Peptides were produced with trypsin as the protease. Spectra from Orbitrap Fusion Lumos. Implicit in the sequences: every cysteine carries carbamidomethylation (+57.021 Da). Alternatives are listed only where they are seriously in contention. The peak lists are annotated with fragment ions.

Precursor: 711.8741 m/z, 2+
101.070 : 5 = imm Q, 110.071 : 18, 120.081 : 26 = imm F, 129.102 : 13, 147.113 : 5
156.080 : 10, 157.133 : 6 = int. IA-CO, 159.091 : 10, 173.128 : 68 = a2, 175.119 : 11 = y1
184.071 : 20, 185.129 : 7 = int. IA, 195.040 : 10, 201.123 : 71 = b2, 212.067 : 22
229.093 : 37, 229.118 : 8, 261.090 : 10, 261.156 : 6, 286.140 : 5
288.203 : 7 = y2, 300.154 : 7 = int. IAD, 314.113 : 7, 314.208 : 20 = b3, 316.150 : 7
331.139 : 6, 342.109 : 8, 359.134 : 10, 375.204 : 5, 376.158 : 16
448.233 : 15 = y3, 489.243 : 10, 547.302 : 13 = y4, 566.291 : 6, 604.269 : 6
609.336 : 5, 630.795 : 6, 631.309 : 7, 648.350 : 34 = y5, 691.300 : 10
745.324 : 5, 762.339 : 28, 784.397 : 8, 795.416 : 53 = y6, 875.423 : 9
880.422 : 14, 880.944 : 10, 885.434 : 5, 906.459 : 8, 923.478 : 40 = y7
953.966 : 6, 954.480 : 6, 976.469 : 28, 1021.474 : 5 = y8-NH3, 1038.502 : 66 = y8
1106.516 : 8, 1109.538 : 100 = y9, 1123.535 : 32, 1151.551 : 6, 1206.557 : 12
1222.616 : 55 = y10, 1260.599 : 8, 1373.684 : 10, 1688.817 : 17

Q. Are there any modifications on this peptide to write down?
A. No.

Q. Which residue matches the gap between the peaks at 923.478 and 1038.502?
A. Observed 115.024, residue mass 115.027, matched to aspartate (D).

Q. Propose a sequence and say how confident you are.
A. TVIADQFTVCLR
Posterior probability: 99%

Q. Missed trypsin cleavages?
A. No missed sites.

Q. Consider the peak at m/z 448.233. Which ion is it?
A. The ion at m/z 448.233 is y3, corresponding to the last 3 residues (CLR), charge 1+.

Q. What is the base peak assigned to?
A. The signal at m/z 1109.538 is annotated y9: the last 9 residues (ADQFTVCLR), charge 1+.

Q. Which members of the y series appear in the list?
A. y1, y2, y3, y4, y5, y6, y7, y8, y9 and y10.